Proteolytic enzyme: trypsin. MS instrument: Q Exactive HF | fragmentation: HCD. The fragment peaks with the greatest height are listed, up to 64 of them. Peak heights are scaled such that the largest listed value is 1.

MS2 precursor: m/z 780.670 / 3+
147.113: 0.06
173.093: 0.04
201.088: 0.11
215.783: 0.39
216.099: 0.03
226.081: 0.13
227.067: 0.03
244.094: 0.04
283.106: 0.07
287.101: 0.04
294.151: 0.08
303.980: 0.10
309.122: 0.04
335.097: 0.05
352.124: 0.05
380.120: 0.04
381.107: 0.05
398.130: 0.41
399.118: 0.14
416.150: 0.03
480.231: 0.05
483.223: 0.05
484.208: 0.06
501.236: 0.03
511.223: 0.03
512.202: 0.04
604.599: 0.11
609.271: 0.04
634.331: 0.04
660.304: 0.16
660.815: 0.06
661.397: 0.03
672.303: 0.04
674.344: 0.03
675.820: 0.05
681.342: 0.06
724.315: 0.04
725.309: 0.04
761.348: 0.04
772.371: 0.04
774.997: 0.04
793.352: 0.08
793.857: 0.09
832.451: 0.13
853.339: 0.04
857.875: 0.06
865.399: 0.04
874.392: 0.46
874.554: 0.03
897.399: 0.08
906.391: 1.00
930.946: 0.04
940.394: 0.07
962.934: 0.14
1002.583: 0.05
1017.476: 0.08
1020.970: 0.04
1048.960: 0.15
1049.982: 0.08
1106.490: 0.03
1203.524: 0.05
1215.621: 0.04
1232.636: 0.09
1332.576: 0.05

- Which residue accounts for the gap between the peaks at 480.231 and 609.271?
  gap=129.040; residue=glutamate (E); residue mass=129.043

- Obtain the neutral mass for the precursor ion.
  2338.988 Da = 3 × (m/z − 1.00728).

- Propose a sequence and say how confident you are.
  ENGDLPESSRDSLSEDEWM[+15.9949]K
Chance of being right: 99%

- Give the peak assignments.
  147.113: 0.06 [y1]
173.093: 0.04 [?]
201.088: 0.11 [?]
215.783: 0.39 [?]
216.099: 0.03 [a2]
226.081: 0.13 [b2-H2O]
227.067: 0.03 [b2-NH3]
244.094: 0.04 [b2]
283.106: 0.07 [b3-H2O]
287.101: 0.04 [internal NGD]
294.151: 0.08 [y2]
303.980: 0.10 [?]
309.122: 0.04 [?]
335.097: 0.05 [?]
352.124: 0.05 [?]
380.120: 0.04 [?]
381.107: 0.05 [?]
398.130: 0.41 [b4-H2O]
399.118: 0.14 [b4-NH3]
416.150: 0.03 [?]
480.231: 0.05 [y3]
483.223: 0.05 [?]
484.208: 0.06 [?]
501.236: 0.03 [?]
511.223: 0.03 [b5-H2O]
512.202: 0.04 [b5-NH3]
604.599: 0.11 [?]
609.271: 0.04 [y4]
634.331: 0.04 [?]
660.304: 0.16 [y5-CH4SO]
660.815: 0.06 [?]
661.397: 0.03 [?]
672.303: 0.04 [?]
674.344: 0.03 [?]
675.820: 0.05 [?]
681.342: 0.06 [?]
724.315: 0.04 [?]
725.309: 0.04 [?]
761.348: 0.04 [y13-CH4SO²⁺]
772.371: 0.04 [?]
774.997: 0.04 [precursor-NH3³⁺]
793.352: 0.08 [y13²⁺]
793.857: 0.09 [y13²⁺ iso1]
832.451: 0.13 [?]
853.339: 0.04 [y6]
857.875: 0.06 [y14²⁺]
865.399: 0.04 [?]
874.392: 0.46 [y15-CH4SO²⁺]
874.554: 0.03 [?]
897.399: 0.08 [y15-H2O²⁺]
906.391: 1.00 [y15²⁺]
930.946: 0.04 [?]
940.394: 0.07 [?]
962.934: 0.14 [y16²⁺]
1002.583: 0.05 [?]
1017.476: 0.08 [?]
1020.970: 0.04 [?]
1048.960: 0.15 [y18²⁺]
1049.982: 0.08 [?]
1106.490: 0.03 [?]
1203.524: 0.05 [?]
1215.621: 0.04 [?]
1232.636: 0.09 [?]
1332.576: 0.05 [?]

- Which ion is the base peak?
  Ion: y15²⁺. m/z: 906.391. Corresponds to the last 15 residues (PESSRDSLSEDEWMK), charge 2+.

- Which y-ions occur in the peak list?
  y1, y2, y3, y4, y6, y13, y14, y15, y16 and y18.

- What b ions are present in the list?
  b2.